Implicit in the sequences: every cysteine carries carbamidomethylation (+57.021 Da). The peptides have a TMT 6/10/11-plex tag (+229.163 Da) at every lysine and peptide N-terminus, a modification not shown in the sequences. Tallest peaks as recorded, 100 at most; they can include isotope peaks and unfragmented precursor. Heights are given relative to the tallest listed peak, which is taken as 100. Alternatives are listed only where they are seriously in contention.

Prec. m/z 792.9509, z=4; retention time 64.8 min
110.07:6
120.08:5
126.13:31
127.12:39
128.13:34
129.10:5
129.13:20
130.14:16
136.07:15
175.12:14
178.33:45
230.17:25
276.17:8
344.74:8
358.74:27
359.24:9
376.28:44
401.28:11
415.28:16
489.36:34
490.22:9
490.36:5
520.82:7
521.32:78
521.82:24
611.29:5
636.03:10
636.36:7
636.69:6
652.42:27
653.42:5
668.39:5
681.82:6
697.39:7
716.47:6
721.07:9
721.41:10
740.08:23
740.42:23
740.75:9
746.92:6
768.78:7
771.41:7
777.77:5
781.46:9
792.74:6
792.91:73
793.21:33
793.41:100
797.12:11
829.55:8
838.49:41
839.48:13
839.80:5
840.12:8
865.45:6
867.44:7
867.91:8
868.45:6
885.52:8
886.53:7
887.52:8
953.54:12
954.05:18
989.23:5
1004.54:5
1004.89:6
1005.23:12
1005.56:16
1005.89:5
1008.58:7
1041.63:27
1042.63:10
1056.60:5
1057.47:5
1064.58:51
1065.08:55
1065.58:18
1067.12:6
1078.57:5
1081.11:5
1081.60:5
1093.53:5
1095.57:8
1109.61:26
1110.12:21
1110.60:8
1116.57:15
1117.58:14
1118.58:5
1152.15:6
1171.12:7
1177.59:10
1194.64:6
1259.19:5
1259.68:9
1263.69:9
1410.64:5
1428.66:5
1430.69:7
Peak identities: 376.28 y1 +K | 489.36 y2 +L | 652.42 y3 +Y | 781.46 y4 +E | 838.49 y5 +G | 1008.58 y7 +GL | 1263.69 y10 +PSA | 1064.58 y18²⁺ | 716.47 b2 +KE | 358.74 b2²⁺ | 829.55 b3 +L | 415.28 b3²⁺ | 1041.63 b5 +PD | 521.32 b5²⁺ | 953.54 b13²⁺ | 636.03 b13³⁺ | 697.39 b15³⁺ +PS | 1081.11 b16²⁺ +A | 721.07 b16³⁺ | 1109.61 b17²⁺ +G | 740.08 b17³⁺ | 777.77 b18³⁺ +L | 1259.19 b20²⁺ +GE | 839.80 b20³⁺ | 746.92 b9-NH3²⁺ | 136.07 Y immonium | 230.17 cleaved tag | 126.13 reporter | 127.12 reporter | 128.13 reporter | 129.13 reporter | 130.14 reporter | 359.24 b2²⁺ M+1 | 490.36 y2 M+1 | 521.82 b5²⁺ M+1 | 636.36 b13³⁺ M+1 | 636.69 b13³⁺ M+2 | 653.42 y3 M+1 | 740.42 b17³⁺ M+1 | 740.75 b17³⁺ M+2 | 839.48 y5 M+1 | 954.05 b13²⁺ M+1 | 1042.63 b5 M+1 | 1065.08 y18²⁺ M+1 | 1065.58 y18²⁺ M+2 | 1081.60 b16²⁺ M+1 | 1110.12 b17²⁺ M+1 | 1259.68 b20²⁺ M+1
Leading candidate: KELPDPSQRPLGEPSAGLGEYLK
Match probability: 0.99
PTMs: only the fixed ones | Chemical formula: C134[13C]12H237N32[15N]3O42 | Monoisotopic mass: 3167.7799 Da | Intensity explained: 60% | Cleavages seen: 12 of 22 | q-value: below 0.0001 | Source protein: Chromobox protein homolog 8 (CBX8, Q9HC52) | Location: 205-227 | Taxon: Homo sapiens

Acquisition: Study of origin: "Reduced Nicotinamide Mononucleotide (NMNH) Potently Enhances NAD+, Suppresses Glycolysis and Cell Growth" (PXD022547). This one is from Homo sapiens. Cleavage enzyme: trypsin. Run on Orbitrap Fusion Lumos, fragmented with HCD.